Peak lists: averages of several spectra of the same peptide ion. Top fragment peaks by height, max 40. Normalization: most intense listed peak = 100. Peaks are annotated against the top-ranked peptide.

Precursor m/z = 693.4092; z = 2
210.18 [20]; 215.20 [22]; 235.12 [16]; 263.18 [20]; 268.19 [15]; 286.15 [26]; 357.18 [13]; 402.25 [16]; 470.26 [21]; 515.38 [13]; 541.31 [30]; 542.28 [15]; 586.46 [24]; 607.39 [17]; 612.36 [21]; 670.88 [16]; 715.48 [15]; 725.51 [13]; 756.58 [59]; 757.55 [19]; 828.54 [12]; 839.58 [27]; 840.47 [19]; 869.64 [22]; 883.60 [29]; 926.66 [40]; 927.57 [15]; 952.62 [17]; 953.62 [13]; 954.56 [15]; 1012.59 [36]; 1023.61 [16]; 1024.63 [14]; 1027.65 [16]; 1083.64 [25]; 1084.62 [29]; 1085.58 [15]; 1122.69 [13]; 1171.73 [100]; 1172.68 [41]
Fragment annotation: 402.25 -> y3+ +VQR | 515.38 -> y4+ +I | 586.46 -> y5+ +A | 756.58 -> y7+ +GL | 869.64 -> y8+ +L | 926.66 -> y9+ +G | 1027.65 -> y10+ +T | 1084.62 -> y11+ +G | 1171.73 -> y12+ +S | 215.20 -> b2+ +TI | 1083.64 -> b12+ | 286.15 -> y2-NH3+ | 612.36 -> b7-H2O+ | 757.55 -> y7+ 13C | 927.57 -> y9+ 13C | 1085.58 -> y11+ 13C | 1172.68 -> y12+ 13C
Ranked matches:
#1 TISGTGLGLAIVQR | 99%
PTMs: none; Chemical formula: C60H108N18O19; Monoisotopic mass: 1384.8038 Da; Share of listed intensity explained: 54%; Backbone bonds with an ion: 10 of 13; Protein match: Sensor histidine kinase EnvZ (envZ, P0AEJ4); Location: 398-411

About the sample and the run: Origin (species): Escherichia coli. Peptides were fragmented with HCD. Low-resolution MS/MS; allow 0.5 m/z on fragment masses.